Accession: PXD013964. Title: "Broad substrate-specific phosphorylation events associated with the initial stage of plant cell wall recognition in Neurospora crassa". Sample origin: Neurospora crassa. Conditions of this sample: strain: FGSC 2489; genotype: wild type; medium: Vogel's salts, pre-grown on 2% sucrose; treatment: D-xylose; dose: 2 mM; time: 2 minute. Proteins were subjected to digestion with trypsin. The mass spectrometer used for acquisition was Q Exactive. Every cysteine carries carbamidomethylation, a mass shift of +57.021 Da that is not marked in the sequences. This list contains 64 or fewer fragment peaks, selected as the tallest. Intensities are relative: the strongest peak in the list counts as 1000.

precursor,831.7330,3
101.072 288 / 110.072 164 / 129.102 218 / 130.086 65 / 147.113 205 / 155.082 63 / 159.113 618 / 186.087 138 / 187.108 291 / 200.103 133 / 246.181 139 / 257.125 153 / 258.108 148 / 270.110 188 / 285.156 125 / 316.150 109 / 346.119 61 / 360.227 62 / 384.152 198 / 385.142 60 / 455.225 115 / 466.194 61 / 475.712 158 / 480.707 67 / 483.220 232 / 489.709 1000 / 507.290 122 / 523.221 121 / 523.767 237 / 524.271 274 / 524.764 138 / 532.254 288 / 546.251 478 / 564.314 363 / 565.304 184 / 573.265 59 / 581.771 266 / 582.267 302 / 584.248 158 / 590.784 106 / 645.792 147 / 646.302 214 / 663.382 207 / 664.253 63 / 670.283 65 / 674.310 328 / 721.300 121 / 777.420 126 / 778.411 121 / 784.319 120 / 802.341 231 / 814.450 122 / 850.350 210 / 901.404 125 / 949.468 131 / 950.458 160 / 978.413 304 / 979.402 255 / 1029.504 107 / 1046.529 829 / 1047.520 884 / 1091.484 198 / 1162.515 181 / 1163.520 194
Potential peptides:
- SVEMHHEQLAQGVPGDNVGFNVK with an M+1 precursor (prob. 0.60)
- SVEMHHEQLAQGVPGDN(+0.98)VGFNVK (prob. 0.25)
Either deamidation, or the instrument picked a heavier isotope.
Taxon: Neurospora crassa
Labelled peaks for the first candidate:
489.709: b_8++
1046.529: y_10
159.113: a_2
546.251: b_9++
564.314: y_5
674.310: b_12++
978.413: b_8
582.267: b_10++ isotope
187.108: b_2
101.072: Imm-Q
524.271: y_10++ isotope
581.771: b_10++
523.767: y_10++
483.220: int(PGDNV)
129.102: y_1-H2O
850.350: b_7
663.382: y_6
147.113: y_1
384.152: int(PGDN)
1091.484: b_9
1163.520: b_10 isotope
270.110: int(PGD)
1162.515: b_10
110.072: Imm-H
584.248: b_5
257.125: int(AQG)
258.108: int(EQ)
645.792: b_11++
246.181: y_2
186.087: int(QG)
200.103: int(AQ)
949.468: y_9
777.420: y_7
285.156: int(QGV)
507.290: y_4
721.300: b_6
316.150: b_3
1029.504: y_10-NH3
480.707: b_8-H2O++
130.086: y_1-NH3
155.082: int(PG)
360.227: y_3